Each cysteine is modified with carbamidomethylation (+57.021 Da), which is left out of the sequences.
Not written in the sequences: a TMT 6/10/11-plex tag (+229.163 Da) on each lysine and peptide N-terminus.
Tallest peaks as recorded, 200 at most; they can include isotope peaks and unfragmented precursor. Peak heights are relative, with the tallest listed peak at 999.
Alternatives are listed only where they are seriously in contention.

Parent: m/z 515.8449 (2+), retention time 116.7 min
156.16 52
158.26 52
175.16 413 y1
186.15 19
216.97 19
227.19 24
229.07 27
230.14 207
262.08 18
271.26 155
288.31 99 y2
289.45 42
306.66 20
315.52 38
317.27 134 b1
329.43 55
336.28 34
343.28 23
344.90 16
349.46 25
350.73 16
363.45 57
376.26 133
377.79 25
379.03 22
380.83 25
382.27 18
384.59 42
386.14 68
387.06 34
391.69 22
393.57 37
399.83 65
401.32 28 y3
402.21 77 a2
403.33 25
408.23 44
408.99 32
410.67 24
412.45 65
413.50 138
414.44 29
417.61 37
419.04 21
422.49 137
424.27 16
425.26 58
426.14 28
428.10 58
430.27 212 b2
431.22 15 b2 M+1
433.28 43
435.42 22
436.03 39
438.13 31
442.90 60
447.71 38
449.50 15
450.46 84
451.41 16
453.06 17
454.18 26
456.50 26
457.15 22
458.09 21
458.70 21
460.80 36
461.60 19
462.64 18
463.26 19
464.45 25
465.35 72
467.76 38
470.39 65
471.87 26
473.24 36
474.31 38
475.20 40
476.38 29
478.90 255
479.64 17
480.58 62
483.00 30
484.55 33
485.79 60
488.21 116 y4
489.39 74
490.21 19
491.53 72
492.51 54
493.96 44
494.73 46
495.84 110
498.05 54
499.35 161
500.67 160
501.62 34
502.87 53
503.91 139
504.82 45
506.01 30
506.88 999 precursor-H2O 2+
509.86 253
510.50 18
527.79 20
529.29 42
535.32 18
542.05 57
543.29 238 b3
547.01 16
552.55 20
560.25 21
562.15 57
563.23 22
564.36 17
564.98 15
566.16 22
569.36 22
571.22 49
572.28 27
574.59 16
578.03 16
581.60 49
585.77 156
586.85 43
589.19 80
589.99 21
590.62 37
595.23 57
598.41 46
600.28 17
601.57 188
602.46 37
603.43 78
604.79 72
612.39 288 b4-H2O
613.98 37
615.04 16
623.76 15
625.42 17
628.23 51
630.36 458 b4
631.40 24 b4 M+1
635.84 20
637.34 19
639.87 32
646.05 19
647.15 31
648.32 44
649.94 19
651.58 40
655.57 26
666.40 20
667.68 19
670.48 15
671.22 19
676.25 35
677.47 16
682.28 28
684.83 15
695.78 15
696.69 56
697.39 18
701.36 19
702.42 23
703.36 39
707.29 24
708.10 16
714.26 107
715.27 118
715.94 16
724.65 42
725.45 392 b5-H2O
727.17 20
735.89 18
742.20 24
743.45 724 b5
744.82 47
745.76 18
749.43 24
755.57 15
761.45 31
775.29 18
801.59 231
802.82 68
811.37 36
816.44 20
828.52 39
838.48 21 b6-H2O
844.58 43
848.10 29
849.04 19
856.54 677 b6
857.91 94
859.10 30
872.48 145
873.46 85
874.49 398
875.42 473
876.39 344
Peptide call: SLLSILR
How sure: fairly confident
Modified residues: only the fixed ones | Molecular formula: C44[13C]4H88N11[15N]O12 | Calculated mass: 1029.6749 Da | Precursor error: +0.3 ppm | Bond coverage: 6 of 6 | Protein's organism: Paratrimastix pyriformis | Measured neutral mass: 1029.675 Da

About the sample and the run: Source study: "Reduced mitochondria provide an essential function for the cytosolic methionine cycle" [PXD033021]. This sample is of Paratrimastix pyriformis origin. Sample details: material: cells; tmt channels: differential centrifugation subcellular fractions (LOPIT). Peptides were generated by digestion with trypsin. Fragmentation: CID; instrument: Orbitrap Fusion. Fragment m/z values are accurate only to about 0.5.